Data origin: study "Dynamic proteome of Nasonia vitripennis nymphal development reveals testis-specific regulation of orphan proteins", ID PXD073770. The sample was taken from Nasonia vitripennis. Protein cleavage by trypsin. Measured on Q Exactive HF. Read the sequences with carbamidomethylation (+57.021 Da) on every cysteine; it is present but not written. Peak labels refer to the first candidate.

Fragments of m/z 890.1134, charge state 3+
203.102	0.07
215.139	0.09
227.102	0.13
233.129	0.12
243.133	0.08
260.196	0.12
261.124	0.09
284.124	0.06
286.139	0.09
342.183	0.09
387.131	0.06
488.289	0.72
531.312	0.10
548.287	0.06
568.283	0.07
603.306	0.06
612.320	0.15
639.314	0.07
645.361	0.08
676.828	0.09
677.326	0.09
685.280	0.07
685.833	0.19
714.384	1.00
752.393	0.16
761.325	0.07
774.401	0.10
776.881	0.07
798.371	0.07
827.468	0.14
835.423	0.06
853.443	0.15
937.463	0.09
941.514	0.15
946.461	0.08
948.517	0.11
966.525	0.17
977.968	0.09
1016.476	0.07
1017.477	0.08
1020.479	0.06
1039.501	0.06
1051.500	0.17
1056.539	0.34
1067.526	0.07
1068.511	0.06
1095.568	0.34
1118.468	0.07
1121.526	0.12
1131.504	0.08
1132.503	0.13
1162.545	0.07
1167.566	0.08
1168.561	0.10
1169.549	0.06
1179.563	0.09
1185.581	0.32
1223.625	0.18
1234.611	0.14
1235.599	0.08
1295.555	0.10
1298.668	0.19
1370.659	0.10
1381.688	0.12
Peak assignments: y2 = 260.196 | y4 = 488.289 | y6 = 714.384 | y7 = 827.468 | y8 = 941.514 | y9 = 1056.539 | y10 = 1185.581 | y11 = 1298.668 | b2 = 203.102 | b6 = 639.314 | b7 = 752.393 | b8 = 853.443 | b9 = 966.525 | b10 = 1095.568 | b10++ = 548.287 | b11 = 1223.625 | b11++ = 612.320 | b12 = 1370.659 | b12++ = 685.833 | b17++ = 977.968 | y10-H2O = 1167.566 | y10-NH3 = 1168.561 | b8-H2O = 835.423 | b9-H2O = 948.517 | b11-H2O++ = 603.306 | b12-H2O++ = 676.828 | b12-NH3++ = 677.326 | LT internal = 215.139 | PE internal = 227.102 | PML internal = 342.183 | PEPML internal = 568.283
Suggested sequence: TTGLEHLTLEQM(ox)LEDNLPEPMLK
Match confidence: very high
Modifications: oxidation on M12; Precursor mass error: +1.8 ppm; Backbone bonds with an ion: 15 of 22; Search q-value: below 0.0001
Apparently also in the isolation window: EIGYSYEFEPYLQNYENPSTVK/3 at m/z 890.75, with b2 = 243.133 | y5 = 531.312 | y6 = 645.361 | y7 = 774.401 | y8 = 937.463 | y9 = 1051.500 | b9 = 1118.468 | y10 = 1179.563